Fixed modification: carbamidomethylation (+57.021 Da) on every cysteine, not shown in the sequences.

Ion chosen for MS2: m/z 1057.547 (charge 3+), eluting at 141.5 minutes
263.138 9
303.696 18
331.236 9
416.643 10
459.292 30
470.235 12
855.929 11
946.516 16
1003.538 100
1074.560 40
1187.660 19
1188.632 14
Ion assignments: b8 (946.516); b9 +G (1003.538); b10 +A (1074.560)
Match: MIKITFPDGAVREFEIGTTTSEIAESISK
Assignment confidence: tentative
Alternative assignments: VYATYTQEQVDKIVAAMALAGSEASLQLAK picked at isotope +1 - doubtful
More than one peptide fits the precursor and some of the fragments.
Observed mass: 3169.619 Da

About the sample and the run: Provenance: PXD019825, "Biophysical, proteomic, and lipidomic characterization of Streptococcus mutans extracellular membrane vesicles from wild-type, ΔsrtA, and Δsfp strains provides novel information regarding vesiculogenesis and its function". Organism: Streptococcus mutans serotype C. Proteins were cut into peptides with trypsin. The peptides were measured on Q Exactive HF.